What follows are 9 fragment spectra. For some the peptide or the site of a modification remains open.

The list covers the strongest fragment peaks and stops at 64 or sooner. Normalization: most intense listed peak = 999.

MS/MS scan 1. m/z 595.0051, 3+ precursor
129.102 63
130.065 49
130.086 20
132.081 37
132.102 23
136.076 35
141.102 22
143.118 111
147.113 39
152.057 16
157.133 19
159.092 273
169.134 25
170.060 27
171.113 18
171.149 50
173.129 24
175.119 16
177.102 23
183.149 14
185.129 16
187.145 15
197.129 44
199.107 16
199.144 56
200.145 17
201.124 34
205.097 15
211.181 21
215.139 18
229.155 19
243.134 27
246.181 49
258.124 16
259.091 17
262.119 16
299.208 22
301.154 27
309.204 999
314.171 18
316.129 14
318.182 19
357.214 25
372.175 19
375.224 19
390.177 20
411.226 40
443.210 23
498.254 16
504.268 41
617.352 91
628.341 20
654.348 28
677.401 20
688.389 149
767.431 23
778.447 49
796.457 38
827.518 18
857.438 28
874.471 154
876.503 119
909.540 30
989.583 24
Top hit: [Carbamidomethyl]-IKPVVDSLWALEEVK
P(correct): 85%
Next best: other, 15%
Precursor mass error: +0.4 ppm
Backbone bonds with an ion: 10 of 14
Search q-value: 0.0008
Peak assignments:
- Imm-W, 159.09
- y7, 874.47
- y6, 688.39
- a1, 143.12
- y5, 617.35
- y1-H2O, 129.10
- y2, 246.18
- b7-H2O, 778.45
- y4, 504.27
- PVVD internal, 411.23
- y1, 147.11
- b7, 796.46
- b8, 909.54
- y7-NH3, 857.44
- y3-H2O, 357.21
- ALEE internal, 443.21
- b2-H2O^2, 141.10
- b2, 299.21
- y1-NH3, 130.09
- LEE internal, 372.18
- y3, 375.22
- y2-NH3, 229.16
- b1, 171.11
- VVD internal, 314.17
- PVVDS internal, 498.25

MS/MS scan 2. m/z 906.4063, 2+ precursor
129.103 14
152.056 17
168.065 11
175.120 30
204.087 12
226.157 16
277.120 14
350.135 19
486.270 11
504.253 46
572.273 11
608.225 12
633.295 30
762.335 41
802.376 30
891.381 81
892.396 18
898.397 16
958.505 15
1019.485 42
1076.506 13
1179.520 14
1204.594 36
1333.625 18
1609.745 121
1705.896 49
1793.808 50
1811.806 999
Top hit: SDFEEK[Carbamidomethyl]KEEEGSANR
P(correct): 40%
Next best: SDFEEKK[Carbamidomethyl]EEEGSANR, 35%; other, 25%
Same sequence; the site is what is uncertain.
Peak assignments, taking the likeliest candidate:
- parent, 1811.81
- y13, 1609.75
- y8, 891.38
- y5, 504.25
- y9, 1019.49
- y7, 762.34
- y10, 1204.59
- y6, 633.30
- y1, 175.12
- b3, 350.14
- y11, 1333.63
- b9, 1179.52
- b5, 608.23

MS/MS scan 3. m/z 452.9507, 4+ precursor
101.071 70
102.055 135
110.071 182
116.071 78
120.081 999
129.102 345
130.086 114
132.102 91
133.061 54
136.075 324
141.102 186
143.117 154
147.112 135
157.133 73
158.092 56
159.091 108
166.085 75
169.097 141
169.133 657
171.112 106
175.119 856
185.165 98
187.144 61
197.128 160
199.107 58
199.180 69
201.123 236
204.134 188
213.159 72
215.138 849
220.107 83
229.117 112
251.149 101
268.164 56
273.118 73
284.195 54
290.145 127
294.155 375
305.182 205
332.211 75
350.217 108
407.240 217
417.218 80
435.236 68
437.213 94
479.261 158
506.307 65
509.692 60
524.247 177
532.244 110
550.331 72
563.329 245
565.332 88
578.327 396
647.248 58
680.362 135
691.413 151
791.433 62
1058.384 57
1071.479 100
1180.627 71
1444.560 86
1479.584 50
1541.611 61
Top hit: APVPTGEVYFADSFDR with a calcium ion in place of two protons (+37.947 Da); the site is not settled
P(correct): 90%
Peak assignments:
- Imm-F, 120.08
- y1, 175.12
- Imm-Y, 136.08
- a2, 141.10
- y4, 524.25
- b2, 169.10
- Imm-E, 102.06
- y2, 290.15
- y3, 437.21
- y12, 1444.56
- y2-NH3, 273.12
- y13, 1541.61
- y8, 1058.38
- b3, 268.16
- y1-NH3, 158.09

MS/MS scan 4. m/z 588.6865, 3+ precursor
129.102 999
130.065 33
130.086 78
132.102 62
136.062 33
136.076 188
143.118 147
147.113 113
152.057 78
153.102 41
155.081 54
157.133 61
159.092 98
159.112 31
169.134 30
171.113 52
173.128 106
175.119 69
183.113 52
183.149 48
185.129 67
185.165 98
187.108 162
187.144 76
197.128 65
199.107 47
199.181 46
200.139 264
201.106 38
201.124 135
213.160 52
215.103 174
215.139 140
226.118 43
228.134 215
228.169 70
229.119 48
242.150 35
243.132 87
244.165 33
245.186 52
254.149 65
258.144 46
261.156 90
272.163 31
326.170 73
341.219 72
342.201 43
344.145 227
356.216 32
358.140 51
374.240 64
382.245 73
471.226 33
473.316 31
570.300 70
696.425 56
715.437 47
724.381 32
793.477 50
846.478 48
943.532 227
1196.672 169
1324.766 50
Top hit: [Carbamidomethyl]-VAIVKPGVPMEIVLNK
P(correct): 75%
Next best: other, 25%
Peak assignments:
- a1, 129.10
- a2, 200.14
- y8, 943.53
- b2, 228.13
- y11, 1196.67
- EI-CO internal, 215.14
- y1, 147.11
- IV-CO internal, 185.17
- y2, 261.16
- EI internal, 243.13
- y1-NH3, 130.09
- VKPG internal, 382.25
- b3, 341.22
- VK internal, 228.17
- AI internal, 185.13
- PGV internal, 254.15
- VP internal, 197.13
- y3, 374.24
- AI-CO internal, 157.13
- PG internal, 155.08
- IV internal, 213.16
- y12, 1324.77
- y7, 846.48
- y6, 715.44
- EIV internal, 342.20
- PMEI internal, 471.23
- VP-CO internal, 169.13

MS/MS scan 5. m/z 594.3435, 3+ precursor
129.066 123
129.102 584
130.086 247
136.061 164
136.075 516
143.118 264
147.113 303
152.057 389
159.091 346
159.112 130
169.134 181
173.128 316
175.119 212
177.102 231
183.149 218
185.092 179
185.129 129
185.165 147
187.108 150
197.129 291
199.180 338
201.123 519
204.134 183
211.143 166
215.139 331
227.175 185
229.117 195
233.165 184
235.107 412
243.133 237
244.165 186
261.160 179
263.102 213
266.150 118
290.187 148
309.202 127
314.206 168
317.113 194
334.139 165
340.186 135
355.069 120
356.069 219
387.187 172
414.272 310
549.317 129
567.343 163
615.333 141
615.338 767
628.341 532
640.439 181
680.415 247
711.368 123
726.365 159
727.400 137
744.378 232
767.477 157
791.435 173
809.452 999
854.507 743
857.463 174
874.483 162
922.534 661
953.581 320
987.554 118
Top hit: VPSVSSSALVSSLH[Carbamidomethyl]LLK
P(correct): 35%
Next best: other, 65%
Peak assignments:
- y7, 854.51
- y1-H2O, 129.10
- y8, 953.58
- y1, 147.11
- b2, 197.13
- y1-NH3, 130.09
- a2, 169.13
- y6, 767.48
- b3-H2O, 266.15

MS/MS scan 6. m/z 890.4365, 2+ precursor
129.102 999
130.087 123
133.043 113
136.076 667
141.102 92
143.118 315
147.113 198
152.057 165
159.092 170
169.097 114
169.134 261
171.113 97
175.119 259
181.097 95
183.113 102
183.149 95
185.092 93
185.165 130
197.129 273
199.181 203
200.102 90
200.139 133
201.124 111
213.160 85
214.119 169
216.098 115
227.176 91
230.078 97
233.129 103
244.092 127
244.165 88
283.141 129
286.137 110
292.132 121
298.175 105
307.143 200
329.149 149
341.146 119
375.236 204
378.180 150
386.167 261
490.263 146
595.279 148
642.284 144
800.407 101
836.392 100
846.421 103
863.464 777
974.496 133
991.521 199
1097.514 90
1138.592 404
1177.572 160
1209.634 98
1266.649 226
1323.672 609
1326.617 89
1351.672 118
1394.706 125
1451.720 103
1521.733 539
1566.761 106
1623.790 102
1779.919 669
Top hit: [Carbamidomethyl]-VGDGAGGAFQPYLDSLR
P(correct): 85%
Next best: other, 15%
Precursor mass error: -0.2 ppm
Backbone bonds with an ion: 13 of 16
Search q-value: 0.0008
Peak assignments:
- a1, 129.10
- y7, 863.46
- Imm-Y, 136.08
- y12, 1323.67
- y9, 1138.59
- b4, 386.17
- y1, 175.12
- y11, 1266.65
- y3, 375.24
- y8, 991.52
- b2, 214.12
- b3, 329.15
- y4, 490.26
- b8, 642.28
- y8-NH3, 974.50
- DGA internal, 244.09
- y13, 1394.71
- SL internal, 201.12
- y15, 1566.76
- y14, 1451.72
- y16, 1623.79
- SL-H2O internal, 183.11
- y10, 1209.63
- GDG internal, 230.08

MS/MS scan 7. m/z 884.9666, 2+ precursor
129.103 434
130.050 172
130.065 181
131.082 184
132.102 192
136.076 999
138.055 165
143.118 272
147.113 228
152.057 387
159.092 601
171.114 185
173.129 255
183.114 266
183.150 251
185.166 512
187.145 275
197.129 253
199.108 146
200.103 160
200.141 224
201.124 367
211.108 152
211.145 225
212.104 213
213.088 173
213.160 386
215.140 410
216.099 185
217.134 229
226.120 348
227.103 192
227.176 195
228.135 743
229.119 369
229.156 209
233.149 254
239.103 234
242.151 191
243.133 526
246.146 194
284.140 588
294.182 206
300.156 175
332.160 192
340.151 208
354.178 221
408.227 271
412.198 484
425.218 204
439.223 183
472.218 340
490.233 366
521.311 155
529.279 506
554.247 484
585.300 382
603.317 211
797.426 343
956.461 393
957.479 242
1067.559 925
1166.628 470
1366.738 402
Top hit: [Carbamidomethyl]-TPFSLVGNVFELNFK
P(correct): 65%
Next best: other, 35%
Peak assignments:
- y9, 1067.56
- a2, 228.14
- y10, 1166.63
- y1-H2O, 129.10
- y12, 1366.74
- b5-H2O, 585.30
- b4, 490.23
- y6, 797.43
- b4-H2O, 472.22
- y3, 408.23
- y1, 147.11
- b5, 603.32
- y2, 294.18
- PFS internal, 332.16
- a1, 131.08
- y4, 521.31

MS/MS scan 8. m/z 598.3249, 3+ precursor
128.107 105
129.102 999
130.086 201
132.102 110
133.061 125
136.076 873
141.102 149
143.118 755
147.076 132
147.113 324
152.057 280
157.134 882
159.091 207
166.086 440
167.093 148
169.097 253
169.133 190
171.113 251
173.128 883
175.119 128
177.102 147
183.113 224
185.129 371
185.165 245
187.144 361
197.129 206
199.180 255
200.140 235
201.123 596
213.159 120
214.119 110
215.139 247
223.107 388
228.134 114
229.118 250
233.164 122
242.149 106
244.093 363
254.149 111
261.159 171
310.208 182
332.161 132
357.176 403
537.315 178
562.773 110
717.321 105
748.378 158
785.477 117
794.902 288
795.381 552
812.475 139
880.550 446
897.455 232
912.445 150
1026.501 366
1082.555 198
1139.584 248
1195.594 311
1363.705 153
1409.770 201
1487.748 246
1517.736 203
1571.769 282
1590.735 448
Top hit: no peptide assigned

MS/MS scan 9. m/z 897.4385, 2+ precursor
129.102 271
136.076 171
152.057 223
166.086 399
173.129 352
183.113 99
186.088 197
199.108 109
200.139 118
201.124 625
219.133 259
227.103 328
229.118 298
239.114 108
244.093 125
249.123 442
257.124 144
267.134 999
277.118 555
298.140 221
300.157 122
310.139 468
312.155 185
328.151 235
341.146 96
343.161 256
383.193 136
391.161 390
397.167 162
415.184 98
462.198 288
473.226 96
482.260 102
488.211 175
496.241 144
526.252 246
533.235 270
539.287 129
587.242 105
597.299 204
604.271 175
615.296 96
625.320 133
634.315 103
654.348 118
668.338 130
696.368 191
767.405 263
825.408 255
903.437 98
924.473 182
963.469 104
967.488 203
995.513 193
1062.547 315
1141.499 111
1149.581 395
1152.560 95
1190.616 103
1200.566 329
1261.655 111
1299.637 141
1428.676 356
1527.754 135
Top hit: FENAAAGNKPEAVEVTF
P(correct): 99%
Precursor mass error: -0.4 ppm
Backbone bonds with an ion: 11 of 16
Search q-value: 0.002
Peak assignments:
- y2, 267.13
- b2, 277.12
- a2, 249.12
- y1, 166.09
- b3, 391.16
- b14, 1428.68
- b12, 1200.57
- b4, 462.20
- b5, 533.24
- PEAVE internal, 526.25
- PEA internal, 298.14
- b6, 604.27
- NAA internal, 257.12
- b13, 1299.64
- b15, 1527.75
- PEAVEV internal, 625.32
- EAV internal, 300.16
- y12, 1261.66
- b6-NH3, 587.24
- y11, 1190.62
- b9, 903.44

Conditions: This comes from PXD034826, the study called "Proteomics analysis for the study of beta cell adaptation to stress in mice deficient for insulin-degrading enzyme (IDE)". The sample originates from Mus musculus. The study asks how deficiency of insulin-degrading enzyme (IDE) affects protein homeostasis and the unfolded protein response in pancreatic beta cells. Islets from three IDE knockout and three wild-type non-obese diabetic (NOD) mice were compared by label-free proteomics, each sample injected three times. Digestion of the proteins employed trypsin. Which instrument? timsTOF. Fragments with a clear isotope pattern were recalculated as singly charged ions.